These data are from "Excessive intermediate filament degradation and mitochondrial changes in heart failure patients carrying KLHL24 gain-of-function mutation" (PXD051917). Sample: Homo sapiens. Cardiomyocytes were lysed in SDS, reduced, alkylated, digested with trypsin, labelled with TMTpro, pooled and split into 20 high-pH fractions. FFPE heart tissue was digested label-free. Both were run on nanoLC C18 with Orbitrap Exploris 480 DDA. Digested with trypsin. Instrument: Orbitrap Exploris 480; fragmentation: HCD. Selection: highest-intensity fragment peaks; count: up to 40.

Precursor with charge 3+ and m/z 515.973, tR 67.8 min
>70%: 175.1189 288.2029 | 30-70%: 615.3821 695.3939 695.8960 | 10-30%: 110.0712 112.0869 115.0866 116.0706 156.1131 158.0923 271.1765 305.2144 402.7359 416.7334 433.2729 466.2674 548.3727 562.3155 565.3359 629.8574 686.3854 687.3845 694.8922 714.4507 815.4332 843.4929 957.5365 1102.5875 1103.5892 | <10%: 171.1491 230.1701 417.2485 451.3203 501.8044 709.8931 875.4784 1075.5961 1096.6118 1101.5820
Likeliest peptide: [TMTpro]-QRNEVVVELR [near certain, 99%]
PTMs: a TMTpro tag on the N-terminus; Theoretical neutral mass: 1544.8959 Da; Protein's organism: Homo sapiens; Measured neutral mass: 1544.897 Da
Marked peaks: y1 175.1189 | y2 288.2029 | y3 417.2485 | y5 615.3821 | y6 714.4507 | y7 843.4929 | y8 957.5365 | b1 433.2729 | b4++ 416.7334 | b5++ 466.2674 | b7++ 565.3359 | b8++ 629.8574 | y1-NH3 158.0923 | y2-NH3 271.1765 | y9-NH3 1096.6118 | b3-NH3 686.3854 | b4-NH3 815.4332 | imm R-NH3 112.0869 | cleaved tag 305.2144